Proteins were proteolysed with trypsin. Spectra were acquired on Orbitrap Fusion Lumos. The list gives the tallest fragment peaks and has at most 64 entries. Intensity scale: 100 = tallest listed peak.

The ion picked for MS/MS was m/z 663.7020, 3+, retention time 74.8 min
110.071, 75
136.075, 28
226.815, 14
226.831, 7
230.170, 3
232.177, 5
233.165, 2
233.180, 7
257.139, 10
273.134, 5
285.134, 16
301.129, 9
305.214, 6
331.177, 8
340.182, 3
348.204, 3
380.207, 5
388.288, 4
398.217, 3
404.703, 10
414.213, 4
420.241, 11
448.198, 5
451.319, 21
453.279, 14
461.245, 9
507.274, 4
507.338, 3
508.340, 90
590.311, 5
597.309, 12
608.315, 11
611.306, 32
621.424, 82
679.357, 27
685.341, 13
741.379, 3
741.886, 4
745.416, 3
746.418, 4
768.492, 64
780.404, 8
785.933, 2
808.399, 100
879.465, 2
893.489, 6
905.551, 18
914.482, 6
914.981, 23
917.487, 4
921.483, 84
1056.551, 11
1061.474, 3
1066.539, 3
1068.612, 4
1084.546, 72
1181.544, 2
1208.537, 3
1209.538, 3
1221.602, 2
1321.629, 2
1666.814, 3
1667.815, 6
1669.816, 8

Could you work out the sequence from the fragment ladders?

The neutral mass is 1988.084 Da for the 3+ precursor at m/z 663.7020.

y series, reading in from the C-terminus, initial value water plus a proton (19.018):
y1 451.319: +432.301 = K(+304.21)
y2 508.340: +57.021 = G
y3 621.424: +113.084 = L/I
y4 768.492: +147.068 = F
y5 905.551: +137.059 = H
y6 1068.612: +163.061 = Y
What remains between the final y ion and the whole peptide (MH+)? 920.48 = a gap, not read here

The b-ion series, read from the N-terminus, with a start of 1.007 (one proton):
b1 420.241: +419.234 = D with the terminal +304.21
b2 507.274: +87.033 = S
b3 608.315: +101.041 = T
b4 679.357: +71.042 = A
b5 808.399: +129.042 = E
b6 921.483: +113.084 = L/I
b7 1084.546: +163.063 = Y
b8 1221.602: +137.056 = H

With a calculated mass of 1988.086 Da, [TMTpro]-DSTAELYHFIGK[TMTpro] is the matched peptide. The masses do not tell L from I, so that choice is not read from the ladders.

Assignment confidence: almost certain
Marked peaks:
m/z 110.071: imm. H
m/z 136.075: imm. Y
m/z 257.139: internal HF-CO
m/z 273.134: internal YH-CO
m/z 285.134: internal HF
m/z 301.129: internal YH
m/z 305.214: whole tag
m/z 398.217: internal HFI
m/z 414.213: internal LYH
m/z 420.241: b1
m/z 448.198: internal YHF
m/z 451.319: y1
m/z 453.279: y5 2+
m/z 507.274: b2
m/z 508.340: y2
m/z 590.311: b3-H2O
m/z 608.315: b3
m/z 611.306: b8 2+
m/z 621.424: y3
m/z 679.357: b4
m/z 741.379: b10 2+
m/z 741.886: b10 2+ 13C
m/z 768.492: y4
m/z 780.404: a5
m/z 808.399: b5
m/z 893.489: a6
m/z 905.551: y5
m/z 921.483: b6
m/z 1056.551: a7
m/z 1066.539: b7-H2O
m/z 1068.612: y6
m/z 1084.546: b7
m/z 1221.602: b8